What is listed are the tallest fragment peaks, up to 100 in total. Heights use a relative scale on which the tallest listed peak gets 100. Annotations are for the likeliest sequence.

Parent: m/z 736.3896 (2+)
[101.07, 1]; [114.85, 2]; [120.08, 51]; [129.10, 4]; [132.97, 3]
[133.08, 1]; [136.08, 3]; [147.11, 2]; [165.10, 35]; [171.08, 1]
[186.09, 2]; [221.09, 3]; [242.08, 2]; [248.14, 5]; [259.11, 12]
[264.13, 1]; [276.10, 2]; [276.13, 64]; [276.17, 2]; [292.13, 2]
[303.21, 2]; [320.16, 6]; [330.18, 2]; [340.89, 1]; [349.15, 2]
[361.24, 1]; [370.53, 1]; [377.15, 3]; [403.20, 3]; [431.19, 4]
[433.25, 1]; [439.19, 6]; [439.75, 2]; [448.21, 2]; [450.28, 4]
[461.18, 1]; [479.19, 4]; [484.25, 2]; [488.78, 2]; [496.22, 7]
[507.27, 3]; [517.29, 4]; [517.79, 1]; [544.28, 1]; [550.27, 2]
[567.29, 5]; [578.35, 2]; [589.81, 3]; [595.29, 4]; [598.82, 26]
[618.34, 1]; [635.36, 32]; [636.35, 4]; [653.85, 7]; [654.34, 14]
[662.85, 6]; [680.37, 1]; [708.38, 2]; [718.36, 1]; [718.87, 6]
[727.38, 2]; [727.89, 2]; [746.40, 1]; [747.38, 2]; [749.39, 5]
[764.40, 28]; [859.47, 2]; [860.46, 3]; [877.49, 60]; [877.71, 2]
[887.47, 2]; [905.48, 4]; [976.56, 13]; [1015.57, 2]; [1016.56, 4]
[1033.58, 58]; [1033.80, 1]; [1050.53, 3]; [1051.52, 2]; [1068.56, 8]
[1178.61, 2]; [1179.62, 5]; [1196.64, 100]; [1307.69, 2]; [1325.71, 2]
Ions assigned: 147.11 y1; 303.21 y2; 450.28 y3; 578.35 y4; 635.36 y5; 764.40 y6; 877.49 y7; 976.56 y8; 488.78 y8(2+); 1033.58 y9; 517.29 y9(2+); 1196.64 y10; 598.82 y10(2+); 662.85 y11(2+); 276.13 b2; 496.22 b4; 595.29 b5; 708.38 b6; 129.10 y1-H2O; 618.34 y5-NH3; 746.40 y6-H2O; 747.38 y6-NH3; 859.47 y7-H2O; 860.46 y7-NH3; 1015.57 y9-H2O; 1016.56 y9-NH3; 1179.62 y10-NH3; 653.85 y11-H2O(2+); 654.34 y11-NH3(2+); 259.11 b2-NH3; 479.19 b4-NH3; 248.14 a2; 567.29 a5; 680.37 a6; 727.38 parent-H2O(2+); 221.09 int YG; 264.13 int QY-CO; 292.13 int QY; 320.16 int YGV; 349.15 int QYG; 101.07 imm(Q); 120.08 imm(F); 136.08 imm(Y); 727.89 parent-H2O(2+) M+1
Candidates:
#1 FQYGVLEGQFRK: secure
Modified residues: none | Elemental formula: C69H102N18O18 | Calculated mass: 1470.7619 Da | Error: +1.8 ppm | Matched intensity: 81% | Cleavages seen: 11 of 11 | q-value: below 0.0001 | Neutral mass: 1470.765 Da | Order taken from the database: none

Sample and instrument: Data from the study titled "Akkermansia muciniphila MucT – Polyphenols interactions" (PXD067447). Organism: Akkermansia muciniphila ATCC BAA-835. Sample details: strain: MucT (ATCC BAA-835); material: cells; medium: basal medium; treatment: vehicle control; time: 12 h. The protein sample was treated with trypsin for digestion. The instrument in this experiment was Orbitrap Exploris 480; ions were fragmented by HCD.